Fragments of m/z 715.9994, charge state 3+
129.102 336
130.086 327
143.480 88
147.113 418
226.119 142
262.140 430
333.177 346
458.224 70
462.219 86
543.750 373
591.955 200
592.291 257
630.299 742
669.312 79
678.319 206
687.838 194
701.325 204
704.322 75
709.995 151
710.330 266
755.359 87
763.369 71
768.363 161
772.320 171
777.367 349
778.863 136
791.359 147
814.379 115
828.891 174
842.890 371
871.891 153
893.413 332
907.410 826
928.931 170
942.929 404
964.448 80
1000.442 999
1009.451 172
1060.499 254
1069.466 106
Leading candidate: AADDRNETGRPATPTMEADK
Estimated confidence: 0.90
Modifications: none
Chemical formula: C85H140N28O35S
Mass error: +0.3 ppm
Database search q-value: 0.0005
From protein: Condensin complex subunit dpy-26 (dpy-26, G5EGE9)
Residues: 1048-1067
Organism: Caenorhabditis elegans
Measured neutral mass: 2144.976 Da
Peak labels: b19^2 = 1000.442, b17^2 = 907.410, y17^3 = 630.299, y2 = 262.140, y1 = 147.113, b18^2 = 942.929, b10^2 = 543.750, b16^2 = 842.890, b15^2 = 777.367, y3 = 333.177, y1-H2O = 129.102, y1-NH3 = 130.086, precursor-NH3^3 = 710.330, y10 = 1060.499, b13^2 = 678.319, y13^2 = 687.838, b7 = 772.320, b15-H2O^2 = 768.363, precursor-H2O^3 = 709.995, y7 = 791.359, b10-NH3 = 1069.466, y4 = 462.219, b13-H2O^2 = 669.312

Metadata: This sample is of Caenorhabditis elegans origin. Recorded for this sample: treatment: BS3 cross-linking; dose: 0.5 mM BS3; extract: in-gel trypsin digest of cross-linked bands. The digestion used trypsin. The data come from Orbitrap Ascend.